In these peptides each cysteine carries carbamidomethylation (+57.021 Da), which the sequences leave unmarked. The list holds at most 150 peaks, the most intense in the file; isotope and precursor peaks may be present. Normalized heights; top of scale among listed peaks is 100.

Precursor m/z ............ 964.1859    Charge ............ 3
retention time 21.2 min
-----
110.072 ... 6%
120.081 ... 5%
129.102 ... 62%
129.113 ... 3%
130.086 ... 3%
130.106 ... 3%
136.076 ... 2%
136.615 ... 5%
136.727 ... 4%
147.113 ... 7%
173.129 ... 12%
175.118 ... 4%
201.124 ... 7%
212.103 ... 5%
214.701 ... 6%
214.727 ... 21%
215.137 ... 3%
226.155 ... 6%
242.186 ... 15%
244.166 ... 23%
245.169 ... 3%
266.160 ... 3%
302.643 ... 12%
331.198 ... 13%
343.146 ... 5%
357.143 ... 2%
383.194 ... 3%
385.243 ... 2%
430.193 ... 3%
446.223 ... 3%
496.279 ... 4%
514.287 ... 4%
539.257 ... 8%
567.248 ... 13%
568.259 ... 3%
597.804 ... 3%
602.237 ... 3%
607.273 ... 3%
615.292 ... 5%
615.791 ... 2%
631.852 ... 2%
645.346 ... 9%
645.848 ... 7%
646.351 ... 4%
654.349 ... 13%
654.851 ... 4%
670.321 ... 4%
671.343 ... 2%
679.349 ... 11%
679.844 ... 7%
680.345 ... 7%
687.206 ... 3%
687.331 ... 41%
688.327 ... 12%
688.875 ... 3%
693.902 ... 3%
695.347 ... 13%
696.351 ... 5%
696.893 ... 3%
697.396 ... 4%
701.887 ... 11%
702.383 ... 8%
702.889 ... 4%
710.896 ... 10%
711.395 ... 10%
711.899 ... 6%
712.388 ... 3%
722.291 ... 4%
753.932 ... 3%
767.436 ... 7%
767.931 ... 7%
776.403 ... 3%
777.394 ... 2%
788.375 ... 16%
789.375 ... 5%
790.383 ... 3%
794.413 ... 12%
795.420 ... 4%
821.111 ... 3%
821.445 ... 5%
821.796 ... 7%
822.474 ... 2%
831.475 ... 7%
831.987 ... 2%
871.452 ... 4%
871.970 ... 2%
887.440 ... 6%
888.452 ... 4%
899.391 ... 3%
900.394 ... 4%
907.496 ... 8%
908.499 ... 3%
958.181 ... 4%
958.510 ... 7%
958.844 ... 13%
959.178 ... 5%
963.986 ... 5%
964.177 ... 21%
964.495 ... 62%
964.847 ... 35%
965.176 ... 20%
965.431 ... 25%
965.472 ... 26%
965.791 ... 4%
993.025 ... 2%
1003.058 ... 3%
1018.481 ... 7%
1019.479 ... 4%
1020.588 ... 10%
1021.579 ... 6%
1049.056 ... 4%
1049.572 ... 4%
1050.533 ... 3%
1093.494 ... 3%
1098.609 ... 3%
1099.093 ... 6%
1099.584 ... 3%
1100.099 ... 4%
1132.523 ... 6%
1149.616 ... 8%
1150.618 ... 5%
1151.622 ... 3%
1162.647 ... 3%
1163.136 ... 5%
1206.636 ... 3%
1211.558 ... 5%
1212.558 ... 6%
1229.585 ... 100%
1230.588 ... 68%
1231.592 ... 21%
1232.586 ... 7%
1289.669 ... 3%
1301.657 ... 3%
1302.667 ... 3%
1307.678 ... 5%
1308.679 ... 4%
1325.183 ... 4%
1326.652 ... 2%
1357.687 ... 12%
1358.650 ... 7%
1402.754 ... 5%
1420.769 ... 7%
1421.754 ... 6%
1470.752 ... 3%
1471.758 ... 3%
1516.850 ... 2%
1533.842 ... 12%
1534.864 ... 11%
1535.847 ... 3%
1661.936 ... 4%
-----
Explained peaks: 147.11 is y_1 +K, 244.17 is y_2 +P, 331.20 is y_3 +S, 446.22 is y_4 +D, 687.33 is y_7 +PGS, 788.38 is y_8 +T, 887.44 is y_9 +V, 1018.48 is y_10 +M, 1132.52 is y_11 +N, 1229.59 is y_12 +P, 615.29 is y_12(2+), 1357.69 is y_13 +K, 679.35 is y_13(2+), 1470.75 is y_14 +L, 871.45 is y_17(2+) +GTL, 1049.06 is y_20(2+) +LLE, 1098.61 is y_21(2+) +V, 1162.65 is y_22(2+) +K, 201.12 is b_2 +SL, 430.19 is b_4 +ND, 567.25 is b_5 +H, 695.35 is b_6 +K, 794.41 is b_7 +V, 907.50 is b_8 +L, 1020.59 is b_9 +L, 1149.62 is b_10 +E, 1206.64 is b_11 +G, 1307.68 is b_12 +T, 654.35 is b_12(2+), 1420.77 is b_13 +L, 710.90 is b_13(2+), 1533.84 is b_14 +L, 767.44 is b_14(2+), 1661.94 is b_15 +K, 831.48 is b_15(2+), 129.10 is y_1-H2O, 130.09 is y_1-NH3, 226.16 is y_2-H2O, 1211.56 is y_12-H2O, 1212.56 is y_12-NH3, 776.40 is b_7-H2O, 777.39 is b_7-NH3, 1289.67 is b_12-H2O, 645.35 is b_12-H2O(2+), 1402.75 is b_13-H2O, 701.89 is b_13-H2O(2+), 1516.85 is b_14-NH3, 822.47 is b_15-H2O(2+), 173.13 is a_2, 539.26 is a_5, 958.18 is prec-H2O(3+), 964.18 is prec(3+), 212.10 is int PN, 215.14 is int TL, 242.19 is int LK, 266.16 is int HK, 385.24 is int GTLL, 110.07 is H immonium, 130.11 is y_1-H2O isotope, 245.17 is y_2 isotope, 615.79 is y_12(2+) isotope, 645.85 is b_12-H2O(2+) isotope, 646.35 is b_12-H2O(2+) 2nd isotope, 654.85 is b_12(2+) isotope, 696.35 is b_6 isotope, 702.38 is b_13-H2O(2+) isotope, 702.89 is b_13-H2O(2+) 2nd isotope, 711.40 is b_13(2+) isotope, 711.90 is b_13(2+) 2nd isotope, 767.93 is b_14(2+) isotope, 789.38 is y_8 isotope, 790.38 is y_8 2nd isotope, 795.42 is b_7 isotope, 908.50 is b_8 isotope, 958.51 is prec-H2O(3+) isotope, 958.84 is prec-H2O(3+) 2nd isotope, 959.18 is prec-H2O(3+) 3rd isotope, 1019.48 is y_10 isotope, 1150.62 is b_10 isotope, 1151.62 is b_10 2nd isotope, 1230.59 is y_12 isotope, 1231.59 is y_12 2nd isotope, 1232.59 is y_12 3rd isotope, 1308.68 is b_12 isotope, 1471.76 is y_14 isotope
Best hit: SLNDHKVLLEGTLLKPNMVTPGSDSPK
ID confidence: secure, 99%
Other possibilities: -
Intensity explained: 65%
Bond coverage: 22 of 26
Protein match: Fructose-bisphosphate aldolase (LOC100832935, I1GXE4)
Species: Brachypodium distachyon
Measured neutral mass: 2889.536 Da

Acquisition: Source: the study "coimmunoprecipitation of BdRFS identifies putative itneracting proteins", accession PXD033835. The analysed material came from Brachypodium distachyon. Experimental condition: material: leaf; health: healthy; extract: co-immunoprecipitation eluate, in-gel trypsin digest. The proteins underwent trypsin digestion. Precursors were fragmented using HCD; instrument: Q Exactive HF.